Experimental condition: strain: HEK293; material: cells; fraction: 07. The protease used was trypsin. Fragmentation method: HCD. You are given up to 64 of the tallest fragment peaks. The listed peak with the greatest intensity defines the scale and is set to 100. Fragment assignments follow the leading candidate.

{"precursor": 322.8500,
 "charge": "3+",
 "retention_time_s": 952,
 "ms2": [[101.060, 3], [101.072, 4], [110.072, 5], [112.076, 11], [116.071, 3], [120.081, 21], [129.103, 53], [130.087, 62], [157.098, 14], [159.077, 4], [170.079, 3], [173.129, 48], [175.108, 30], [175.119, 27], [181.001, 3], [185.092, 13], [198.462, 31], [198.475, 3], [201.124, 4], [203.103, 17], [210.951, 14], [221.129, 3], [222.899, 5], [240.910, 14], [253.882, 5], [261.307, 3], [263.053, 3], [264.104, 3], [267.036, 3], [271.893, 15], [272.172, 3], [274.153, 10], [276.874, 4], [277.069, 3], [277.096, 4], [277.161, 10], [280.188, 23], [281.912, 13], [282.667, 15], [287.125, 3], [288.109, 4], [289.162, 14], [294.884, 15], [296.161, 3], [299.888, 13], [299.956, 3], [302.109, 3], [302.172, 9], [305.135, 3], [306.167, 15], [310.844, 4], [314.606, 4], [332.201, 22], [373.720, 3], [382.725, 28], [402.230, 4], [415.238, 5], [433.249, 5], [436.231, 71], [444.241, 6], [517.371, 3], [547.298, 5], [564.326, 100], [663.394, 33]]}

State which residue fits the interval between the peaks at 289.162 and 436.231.
Here the gap is 147.069, a match for phenylalanine (F) with its residue mass of 147.068.

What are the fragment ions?
y1+ +R 175.119
y2+ +N 289.162
y3+ +F 436.231
y4+ +K 564.326
y4++ 282.667
y5+ +V 663.394
y5++ 332.201
y6++ +T 382.725
y7++ +T 433.249
b2+ +TT 203.103
y4-NH3+ 547.298
y4-NH3++ 274.153
y6-H2O++ 373.720
b2-H2O+ 185.092
a2+ 175.108
TV-CO internal 173.129
TV internal 201.124
TTV internal 302.172
immonium F 120.081

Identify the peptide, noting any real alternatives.
TTTVKFNR [firm]

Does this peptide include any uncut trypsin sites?
It contains 1, located after K5.

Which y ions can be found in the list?
y1, y2, y3, y4, y5, y6 and y7.

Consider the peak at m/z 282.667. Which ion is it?
The peak at m/z 282.667 is the ion y4++, which here means the last 4 residues (KFNR), charge 2+.